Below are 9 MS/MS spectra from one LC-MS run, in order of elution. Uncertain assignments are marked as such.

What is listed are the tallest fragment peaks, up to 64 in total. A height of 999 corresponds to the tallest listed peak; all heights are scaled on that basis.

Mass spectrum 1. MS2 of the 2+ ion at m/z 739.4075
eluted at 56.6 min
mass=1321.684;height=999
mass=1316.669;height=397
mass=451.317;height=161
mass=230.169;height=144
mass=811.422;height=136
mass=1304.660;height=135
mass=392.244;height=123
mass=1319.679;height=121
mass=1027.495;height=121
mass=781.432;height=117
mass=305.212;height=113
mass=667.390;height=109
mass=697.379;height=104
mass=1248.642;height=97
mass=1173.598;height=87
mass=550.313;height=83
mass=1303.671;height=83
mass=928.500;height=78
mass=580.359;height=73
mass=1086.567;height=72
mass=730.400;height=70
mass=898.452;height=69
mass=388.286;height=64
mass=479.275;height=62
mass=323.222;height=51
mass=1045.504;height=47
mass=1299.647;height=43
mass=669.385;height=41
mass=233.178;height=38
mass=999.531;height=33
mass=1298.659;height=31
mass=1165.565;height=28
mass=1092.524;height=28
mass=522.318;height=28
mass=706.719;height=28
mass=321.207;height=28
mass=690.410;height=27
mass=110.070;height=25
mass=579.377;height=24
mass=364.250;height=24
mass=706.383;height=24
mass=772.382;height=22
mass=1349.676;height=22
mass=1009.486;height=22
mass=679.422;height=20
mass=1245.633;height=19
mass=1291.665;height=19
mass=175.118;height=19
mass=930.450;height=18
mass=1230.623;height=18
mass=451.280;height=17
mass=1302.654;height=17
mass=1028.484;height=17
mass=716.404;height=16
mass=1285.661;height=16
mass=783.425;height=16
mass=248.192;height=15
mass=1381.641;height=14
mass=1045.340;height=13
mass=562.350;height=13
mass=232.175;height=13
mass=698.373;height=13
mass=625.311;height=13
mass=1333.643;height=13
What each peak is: 451.317 [y_1] | 580.359 [y_2] | 667.390 [y_3] | 781.432 [y_4] | 928.500 [y_5] | 999.531 [y_6] | 1086.567 [y_7] | 392.244 [b_1] | 479.275 [b_2] | 550.313 [b_3] | 697.379 [b_4] | 811.422 [b_5] | 898.452 [b_6] | 1027.495 [b_7] | 562.350 [y_2-H2O] | 1009.486 [b_7-H2O] | 364.250 [a_1] | 451.280 [a_2] | 522.318 [a_3] | 669.385 [a_4] | 783.425 [a_5] | 730.400 [p-H2O++] | 305.212 [tag ion]
Sequence: [+304.2071]-SSAFNSEK[+304.2071]
Probability: 99%
Matched intensity: 37%
Specificity: one end was not made by the enzyme

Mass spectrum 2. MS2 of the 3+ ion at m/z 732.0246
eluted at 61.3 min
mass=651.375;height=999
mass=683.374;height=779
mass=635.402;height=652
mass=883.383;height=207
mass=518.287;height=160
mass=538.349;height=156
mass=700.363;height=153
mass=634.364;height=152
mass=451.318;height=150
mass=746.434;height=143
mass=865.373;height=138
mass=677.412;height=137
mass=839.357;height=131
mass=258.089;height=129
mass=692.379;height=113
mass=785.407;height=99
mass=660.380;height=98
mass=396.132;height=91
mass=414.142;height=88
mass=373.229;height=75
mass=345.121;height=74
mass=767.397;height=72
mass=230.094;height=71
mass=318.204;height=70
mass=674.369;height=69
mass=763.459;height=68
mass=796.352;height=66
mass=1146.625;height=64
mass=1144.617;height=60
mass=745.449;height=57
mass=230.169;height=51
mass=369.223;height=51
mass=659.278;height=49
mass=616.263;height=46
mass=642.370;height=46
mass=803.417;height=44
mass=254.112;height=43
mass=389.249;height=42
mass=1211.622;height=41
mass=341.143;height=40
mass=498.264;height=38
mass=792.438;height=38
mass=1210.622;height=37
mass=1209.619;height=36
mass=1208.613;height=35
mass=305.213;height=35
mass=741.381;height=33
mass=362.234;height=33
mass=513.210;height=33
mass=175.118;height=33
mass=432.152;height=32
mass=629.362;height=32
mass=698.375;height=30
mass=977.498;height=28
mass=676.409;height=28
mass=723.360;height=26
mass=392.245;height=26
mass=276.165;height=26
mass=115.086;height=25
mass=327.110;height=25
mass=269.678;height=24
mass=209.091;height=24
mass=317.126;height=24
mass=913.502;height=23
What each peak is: 451.318 [y_1] | 538.349 [y_2] | 269.678 [y_2++] | 635.402 [y_3] | 318.204 [y_3++] | 763.459 [y_4] | 741.381 [y_11++] | 362.234 [b_1] | 616.263 [b_3] | 745.449 [y_4-H2O] | 746.434 [y_4-NH3] | 373.229 [y_4-H2O++] | 518.287 [b_3-H3PO4] | 796.352 [b_5-H2O] | 803.417 [b_6-H3PO4] | 883.383 [b_6-H2O] | 327.110 [int. SPC[+57.0215]-H2O] | 345.121 [int. SPC[+57.0215]] | 432.152 [int. SPC[+57.0215]S] | 659.278 [int. PC[+57.0215]SSVQ] | 305.213 [tag ion]
Sequence: [+304.2071]-GSS[+79.9663]PTSPC[+57.0215]SSVQPSK[+304.2071]
Probability: 80%
Alternative assignments: [+304.2071]-GS[+79.9663]SPTSPC[+57.0215]SSVQPSK[+304.2071] - 15%
The doubt is over which residue is modified.

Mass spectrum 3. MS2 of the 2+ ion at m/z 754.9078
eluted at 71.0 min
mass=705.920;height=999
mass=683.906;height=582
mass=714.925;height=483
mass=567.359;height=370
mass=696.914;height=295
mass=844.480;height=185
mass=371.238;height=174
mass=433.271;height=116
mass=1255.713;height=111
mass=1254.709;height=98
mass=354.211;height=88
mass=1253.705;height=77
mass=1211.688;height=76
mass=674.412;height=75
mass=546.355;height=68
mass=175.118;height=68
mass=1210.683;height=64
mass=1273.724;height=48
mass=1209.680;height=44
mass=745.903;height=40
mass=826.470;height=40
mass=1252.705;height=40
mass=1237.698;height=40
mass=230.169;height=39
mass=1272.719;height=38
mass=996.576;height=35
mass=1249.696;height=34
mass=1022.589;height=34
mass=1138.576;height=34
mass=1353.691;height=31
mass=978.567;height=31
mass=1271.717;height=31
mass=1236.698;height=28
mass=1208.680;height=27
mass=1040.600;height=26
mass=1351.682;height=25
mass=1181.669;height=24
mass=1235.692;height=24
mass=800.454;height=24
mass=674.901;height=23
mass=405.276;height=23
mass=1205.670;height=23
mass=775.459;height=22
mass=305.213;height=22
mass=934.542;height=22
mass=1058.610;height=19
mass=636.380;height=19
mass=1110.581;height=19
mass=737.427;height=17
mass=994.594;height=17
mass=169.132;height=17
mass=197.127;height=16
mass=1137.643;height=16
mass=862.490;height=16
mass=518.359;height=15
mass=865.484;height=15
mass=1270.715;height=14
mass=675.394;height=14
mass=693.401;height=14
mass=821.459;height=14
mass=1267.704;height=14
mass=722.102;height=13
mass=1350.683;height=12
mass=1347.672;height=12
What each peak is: 175.118 [y_1] | 371.238 [y_3] | 567.359 [y_5] | 433.271 [b_1] | 546.355 [b_2] | 674.412 [b_3] | 775.459 [b_4] | 1138.576 [b_7] | 354.211 [y_3-NH3] | 636.380 [y_6-H3PO4] | 737.427 [y_7-H3PO4] | 865.484 [y_8-H3PO4] | 978.567 [y_9-H3PO4] | 844.480 [b_5-H3PO4] | 1040.600 [b_7-H3PO4] | 1137.643 [b_8-H3PO4] | 405.276 [a_1] | 518.359 [a_2] | 1110.581 [a_7] | 705.920 [p-H3PO4++] | 745.903 [p-H2O++] | 169.132 [int. PV-CO] | 197.127 [int. PV] | 305.213 [tag ion]
Sequence: [+304.2071]-QIQTS[+79.9663]PVPVR
Probability: 99%
Matched intensity: 49%

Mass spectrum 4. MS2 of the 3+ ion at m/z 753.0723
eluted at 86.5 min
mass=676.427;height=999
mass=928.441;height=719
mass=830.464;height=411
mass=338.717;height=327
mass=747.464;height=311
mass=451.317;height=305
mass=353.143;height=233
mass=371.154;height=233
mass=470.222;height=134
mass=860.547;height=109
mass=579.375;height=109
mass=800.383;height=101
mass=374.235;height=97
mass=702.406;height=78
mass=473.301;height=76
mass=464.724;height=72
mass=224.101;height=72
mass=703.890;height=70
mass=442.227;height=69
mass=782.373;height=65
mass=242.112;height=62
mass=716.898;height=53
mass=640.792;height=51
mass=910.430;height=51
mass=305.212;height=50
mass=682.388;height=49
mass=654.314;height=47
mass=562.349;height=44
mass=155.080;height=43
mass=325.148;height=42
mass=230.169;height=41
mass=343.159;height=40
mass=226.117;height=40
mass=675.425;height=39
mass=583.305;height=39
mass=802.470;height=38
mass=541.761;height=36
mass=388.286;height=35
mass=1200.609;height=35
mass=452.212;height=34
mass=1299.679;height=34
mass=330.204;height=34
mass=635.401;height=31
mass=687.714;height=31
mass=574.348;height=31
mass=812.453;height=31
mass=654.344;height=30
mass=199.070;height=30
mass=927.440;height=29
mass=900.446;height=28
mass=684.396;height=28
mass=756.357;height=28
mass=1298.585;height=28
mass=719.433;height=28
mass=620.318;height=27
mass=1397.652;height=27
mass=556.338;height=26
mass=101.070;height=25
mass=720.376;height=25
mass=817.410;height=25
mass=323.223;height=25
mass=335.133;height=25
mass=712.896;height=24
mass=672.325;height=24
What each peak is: 451.317 [y_1] | 579.375 [y_2] | 676.427 [y_3] | 338.717 [y_3++] | 747.464 [y_4] | 374.235 [y_4++] | 860.547 [y_5] | 672.325 [b_3] | 800.383 [b_4] | 928.441 [b_5] | 1298.585 [b_9] | 1397.652 [b_10] | 562.349 [y_2-NH3] | 330.204 [y_3-NH3++] | 473.301 [b_2-H3PO4] | 574.348 [b_3-H3PO4] | 654.314 [b_3-H2O] | 702.406 [b_4-H3PO4] | 782.373 [b_4-H2O] | 830.464 [b_5-H3PO4] | 910.430 [b_5-H2O] | 1200.609 [b_9-H3PO4] | 1299.679 [b_10-H3PO4] | 900.446 [a_5] | 155.080 [int. PG] | 224.101 [int. PGS-H2O] | 226.117 [int. QP] | 242.112 [int. PGS] | 371.154 [int. PGSE] | 470.222 [int. PGSEV] | 583.305 [int. PGSEVI] | 101.070 [immonium Q] | 305.212 [tag ion]
Sequence: [+304.2071]-S[+79.9663]VTQQPGSEVIAPQK[+304.2071]
Probability: 90%
Matched intensity: 78%

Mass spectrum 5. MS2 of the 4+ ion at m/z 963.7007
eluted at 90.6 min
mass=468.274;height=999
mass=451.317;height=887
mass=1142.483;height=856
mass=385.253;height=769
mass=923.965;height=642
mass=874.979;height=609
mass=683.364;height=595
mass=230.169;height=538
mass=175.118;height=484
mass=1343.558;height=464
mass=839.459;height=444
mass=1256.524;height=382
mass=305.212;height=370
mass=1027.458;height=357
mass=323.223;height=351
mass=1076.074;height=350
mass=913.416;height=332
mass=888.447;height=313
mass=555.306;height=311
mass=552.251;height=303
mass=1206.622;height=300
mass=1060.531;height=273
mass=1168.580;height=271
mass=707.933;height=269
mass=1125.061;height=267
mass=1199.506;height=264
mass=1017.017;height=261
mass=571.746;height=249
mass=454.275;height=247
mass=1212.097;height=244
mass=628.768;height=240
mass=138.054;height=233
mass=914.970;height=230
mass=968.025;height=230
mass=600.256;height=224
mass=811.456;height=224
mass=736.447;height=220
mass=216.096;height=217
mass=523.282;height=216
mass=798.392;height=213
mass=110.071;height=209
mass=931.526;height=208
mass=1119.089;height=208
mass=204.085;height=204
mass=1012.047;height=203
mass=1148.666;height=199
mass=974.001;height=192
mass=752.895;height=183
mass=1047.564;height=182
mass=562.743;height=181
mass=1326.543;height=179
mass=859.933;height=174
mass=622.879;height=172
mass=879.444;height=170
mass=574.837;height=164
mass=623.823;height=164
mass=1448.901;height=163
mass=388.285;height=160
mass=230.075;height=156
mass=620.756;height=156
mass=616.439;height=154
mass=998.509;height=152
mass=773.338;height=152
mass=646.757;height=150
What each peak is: 175.118 [y_1] | 385.253 [y_3] | 552.251 [y_4] | 623.823 [y_7++] | 859.933 [y_12++] | 888.447 [y_13++] | 923.965 [y_14++] | 1017.017 [y_16++] | 1060.531 [y_17++] | 468.274 [b_1] | 555.306 [b_2] | 683.364 [b_3] | 798.392 [b_4] | 913.416 [b_5] | 1027.458 [b_6] | 1142.483 [b_7] | 1199.506 [b_8] | 1256.524 [b_9] | 1343.558 [b_10] | 454.275 [y_4-H3PO4] | 1148.666 [y_7-H3PO4] | 574.837 [y_7-H3PO4++] | 839.459 [y_13-H3PO4++] | 879.444 [y_13-H2O++] | 874.979 [y_14-H3PO4++] | 968.025 [y_16-H3PO4++] | 1119.089 [y_20-H3PO4++] | 1326.543 [b_10-NH3] | 216.096 [int. SQ] | 230.075 [int. DN] | 305.212 [tag ion]
Sequence: [+304.2071]-YSQDDNDGGSSSSGASSVAGSQGTVFK[+304.2071]DS[+79.9663]PLR
Probability: 99%
Matched intensity: 58%

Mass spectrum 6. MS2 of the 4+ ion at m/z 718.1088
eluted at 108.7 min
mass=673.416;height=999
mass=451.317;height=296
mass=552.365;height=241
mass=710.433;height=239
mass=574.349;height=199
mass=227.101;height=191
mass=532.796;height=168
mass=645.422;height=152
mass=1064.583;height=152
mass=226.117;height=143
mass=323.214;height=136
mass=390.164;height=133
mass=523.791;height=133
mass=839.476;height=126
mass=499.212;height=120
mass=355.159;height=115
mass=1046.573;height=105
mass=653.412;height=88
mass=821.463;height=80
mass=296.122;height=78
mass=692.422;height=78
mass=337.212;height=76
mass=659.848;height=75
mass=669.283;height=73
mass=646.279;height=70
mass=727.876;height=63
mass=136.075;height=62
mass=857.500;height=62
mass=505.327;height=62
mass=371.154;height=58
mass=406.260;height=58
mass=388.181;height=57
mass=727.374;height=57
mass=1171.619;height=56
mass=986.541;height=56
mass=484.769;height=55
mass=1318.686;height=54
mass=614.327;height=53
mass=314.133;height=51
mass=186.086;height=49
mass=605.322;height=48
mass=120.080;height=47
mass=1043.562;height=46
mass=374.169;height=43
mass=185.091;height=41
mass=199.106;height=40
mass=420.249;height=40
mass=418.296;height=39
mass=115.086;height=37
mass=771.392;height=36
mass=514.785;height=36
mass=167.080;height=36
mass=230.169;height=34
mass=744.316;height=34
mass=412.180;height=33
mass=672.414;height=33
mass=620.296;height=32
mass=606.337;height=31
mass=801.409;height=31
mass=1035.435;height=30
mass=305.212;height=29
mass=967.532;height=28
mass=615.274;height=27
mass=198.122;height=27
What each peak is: 451.317 [y_1] | 552.365 [y_2] | 653.412 [y_3] | 710.433 [y_4] | 839.476 [y_5] | 967.532 [y_6] | 1064.583 [y_7] | 532.796 [y_7++] | 614.327 [y_8++] | 727.374 [y_10++] | 406.260 [b_1] | 505.327 [b_2] | 771.392 [b_4] | 692.422 [y_4-H2O] | 821.463 [y_5-H2O] | 1046.573 [y_7-H2O] | 523.791 [y_7-H2O++] | 605.322 [y_8-H2O++] | 574.349 [b_3-H3PO4] | 673.416 [b_4-H3PO4] | 857.500 [b_6-H3PO4] | 986.541 [b_7-H3PO4] | 1043.562 [b_8-H3PO4] | 1171.619 [b_9-H3PO4] | 1318.686 [b_10-H3PO4] | 167.080 [int. PS-H2O] | 185.091 [int. PS] | 186.086 [int. GQ] | 198.122 [int. PQ-CO] | 199.106 [int. PE-CO] | 226.117 [int. PQ] | 227.101 [int. PE] | 296.122 [int. PSE-H2O] | 314.133 [int. PSE] | 355.159 [int. PQE] | 371.154 [int. PSEG] | 374.169 [int. FPE] | 390.164 [int. PEY] | 412.180 [int. PQEG] | 499.212 [int. PSEGQ] | 615.274 [int. PEYPQ] | 646.279 [int. PSEGQF] | 744.316 [int. PEYPQE] | 120.080 [immonium F] | 136.075 [immonium Y] | 305.212 [tag ion] | 727.876 [y_10++ isotope]
Sequence: [+304.2071]-TVS[+79.9663]VPSEGQFPEYPQEGTTK[+304.2071]
Probability: 99%
Matched intensity: 84%

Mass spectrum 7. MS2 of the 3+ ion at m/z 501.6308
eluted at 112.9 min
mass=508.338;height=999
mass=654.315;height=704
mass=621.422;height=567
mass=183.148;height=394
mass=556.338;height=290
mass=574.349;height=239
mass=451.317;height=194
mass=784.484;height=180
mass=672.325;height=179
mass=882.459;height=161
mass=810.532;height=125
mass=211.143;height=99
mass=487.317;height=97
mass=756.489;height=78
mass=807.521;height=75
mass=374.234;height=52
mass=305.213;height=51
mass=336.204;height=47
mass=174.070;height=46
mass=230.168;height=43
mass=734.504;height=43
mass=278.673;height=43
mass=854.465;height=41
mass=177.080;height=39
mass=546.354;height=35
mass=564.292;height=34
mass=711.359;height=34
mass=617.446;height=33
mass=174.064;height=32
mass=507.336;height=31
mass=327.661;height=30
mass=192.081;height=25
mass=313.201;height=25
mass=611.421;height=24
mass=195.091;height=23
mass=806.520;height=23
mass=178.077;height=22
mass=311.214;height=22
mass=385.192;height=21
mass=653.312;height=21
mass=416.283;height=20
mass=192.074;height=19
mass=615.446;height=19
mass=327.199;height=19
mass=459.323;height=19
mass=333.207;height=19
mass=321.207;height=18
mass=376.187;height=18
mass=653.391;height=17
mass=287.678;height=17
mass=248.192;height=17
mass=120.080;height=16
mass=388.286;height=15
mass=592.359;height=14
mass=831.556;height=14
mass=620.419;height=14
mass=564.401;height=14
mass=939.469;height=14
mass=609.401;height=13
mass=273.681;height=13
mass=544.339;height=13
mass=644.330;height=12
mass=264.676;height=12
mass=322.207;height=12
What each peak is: 451.317 [y_1] | 508.338 [y_2] | 621.422 [y_3] | 311.214 [y_3++] | 734.504 [y_4] | 831.556 [y_5] | 416.283 [y_5++] | 672.325 [b_3] | 882.459 [b_5] | 507.336 [y_7-H2O++] | 487.317 [b_2-H3PO4] | 574.349 [b_3-H3PO4] | 654.315 [b_3-H2O] | 784.484 [b_5-H3PO4] | 644.330 [a_3] | 854.465 [a_5] | 183.148 [int. PI-CO] | 211.143 [int. PI] | 305.213 [tag ion]
Sequence: [+304.2071]-S[+79.9663]LSPIIGK[+304.2071]
Probability: 90%
Alternative assignments: [+304.2071]-SLS[+79.9663]PIIGK[+304.2071] - 5%
The doubt is over which residue is modified.
Matched intensity: 72%

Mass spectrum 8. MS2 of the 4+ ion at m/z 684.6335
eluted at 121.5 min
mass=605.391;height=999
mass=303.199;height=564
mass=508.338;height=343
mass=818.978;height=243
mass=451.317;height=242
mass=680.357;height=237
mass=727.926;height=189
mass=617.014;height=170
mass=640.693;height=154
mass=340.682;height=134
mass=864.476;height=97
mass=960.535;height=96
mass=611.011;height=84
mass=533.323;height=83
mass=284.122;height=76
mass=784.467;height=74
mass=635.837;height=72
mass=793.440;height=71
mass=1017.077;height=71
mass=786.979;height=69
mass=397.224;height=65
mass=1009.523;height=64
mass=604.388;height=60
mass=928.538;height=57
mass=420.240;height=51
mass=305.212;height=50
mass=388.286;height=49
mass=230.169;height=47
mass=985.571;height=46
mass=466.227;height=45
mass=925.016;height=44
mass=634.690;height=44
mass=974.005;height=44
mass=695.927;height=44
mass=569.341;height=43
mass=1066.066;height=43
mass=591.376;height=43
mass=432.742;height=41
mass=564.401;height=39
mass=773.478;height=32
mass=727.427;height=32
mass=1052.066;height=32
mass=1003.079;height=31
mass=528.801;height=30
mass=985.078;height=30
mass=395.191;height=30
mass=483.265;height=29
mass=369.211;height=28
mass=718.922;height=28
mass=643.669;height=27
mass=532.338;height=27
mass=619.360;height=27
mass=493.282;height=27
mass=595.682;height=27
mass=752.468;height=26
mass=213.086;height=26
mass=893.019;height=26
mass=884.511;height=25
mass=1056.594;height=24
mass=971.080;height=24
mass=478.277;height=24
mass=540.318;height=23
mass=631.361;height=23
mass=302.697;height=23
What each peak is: 451.317 [y_1] | 508.338 [y_2] | 605.391 [y_3] | 303.199 [y_3++] | 420.240 [b_1] | 533.323 [b_2] | 680.357 [b_3] | 793.440 [b_4] | 864.476 [b_5] | 727.926 [b_8++] | 784.467 [b_9++] | 974.005 [b_12++] | 1009.523 [b_13++] | 1066.066 [b_14++] | 718.922 [b_8-H2O++] | 818.978 [b_10-H3PO4++] | 925.016 [b_12-H3PO4++] | 960.535 [b_13-H3PO4++] | 1017.077 [b_14-H3PO4++] | 213.086 [int. PD] | 284.122 [int. PDA] | 591.376 [int. TGK[+304.2071]] | 305.212 [tag ion]
Sequence: [+304.2071]-DIM[+15.9949]LATGK[+304.2071]LS[+79.9663]PDAIPGK[+304.2071]
Probability: 98%
Matched intensity: 67%

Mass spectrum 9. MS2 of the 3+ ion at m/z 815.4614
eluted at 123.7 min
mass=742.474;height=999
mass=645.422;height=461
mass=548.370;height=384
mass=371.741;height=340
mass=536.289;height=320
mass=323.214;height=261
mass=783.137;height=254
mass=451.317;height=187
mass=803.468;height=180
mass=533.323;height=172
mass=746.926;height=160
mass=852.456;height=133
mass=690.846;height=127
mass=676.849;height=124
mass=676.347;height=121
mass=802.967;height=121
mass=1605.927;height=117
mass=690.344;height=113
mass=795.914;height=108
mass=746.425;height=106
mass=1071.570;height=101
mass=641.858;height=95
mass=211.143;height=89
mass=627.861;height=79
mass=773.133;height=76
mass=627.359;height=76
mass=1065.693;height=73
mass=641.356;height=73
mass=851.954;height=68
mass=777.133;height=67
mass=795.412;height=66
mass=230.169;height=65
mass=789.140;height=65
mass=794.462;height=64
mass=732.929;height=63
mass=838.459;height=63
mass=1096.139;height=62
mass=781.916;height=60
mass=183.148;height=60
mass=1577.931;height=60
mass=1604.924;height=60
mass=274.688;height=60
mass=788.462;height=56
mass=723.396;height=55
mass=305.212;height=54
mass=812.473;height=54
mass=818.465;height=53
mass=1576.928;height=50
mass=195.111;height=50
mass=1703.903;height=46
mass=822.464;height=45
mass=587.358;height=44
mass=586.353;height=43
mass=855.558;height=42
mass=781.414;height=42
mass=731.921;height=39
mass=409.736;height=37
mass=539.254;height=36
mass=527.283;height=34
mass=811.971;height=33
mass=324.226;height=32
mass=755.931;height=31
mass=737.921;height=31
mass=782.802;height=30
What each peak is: 451.317 [y_1] | 548.370 [y_2] | 274.688 [y_2++] | 645.422 [y_3] | 323.214 [y_3++] | 742.474 [y_4] | 371.741 [y_4++] | 855.558 [y_5] | 1065.693 [y_7] | 533.323 [b_2] | 818.465 [b_4] | 409.736 [b_4++] | 690.344 [b_9++] | 795.412 [b_11++] | 851.954 [b_12++] | 1071.570 [b_7-H3PO4] | 536.289 [b_7-H3PO4++] | 641.356 [b_9-H3PO4++] | 746.425 [b_11-H3PO4++] | 1604.924 [b_12-H3PO4] | 802.967 [b_12-H3PO4++] | 782.802 [p-H3PO4+++] | 183.148 [int. PI-CO] | 195.111 [int. PP] | 211.143 [int. PI] | 324.226 [int. IPL] | 305.212 [tag ion] | 641.858 [b_9-H3PO4++ isotope] | 690.846 [b_9++ isotope] | 746.926 [b_11-H3PO4++ isotope] | 795.914 [b_11++ isotope] | 803.468 [b_12-H3PO4++ isotope] | 852.456 [b_12++ isotope]
Sequence: [+304.2071]-LDERPSS[+79.9663]PIPLLPPPK[+304.2071]
Probability: 85%
Alternative assignments: [+304.2071]-LDERPS[+79.9663]SPIPLLPPPK[+304.2071] - 15%
The doubt is over which residue is modified.
Matched intensity: 72%

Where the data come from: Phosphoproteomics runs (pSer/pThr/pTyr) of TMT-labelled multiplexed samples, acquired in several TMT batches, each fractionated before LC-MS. Experimental condition: fraction: 6. Cleaved with trypsin. Fragmentation = HCD.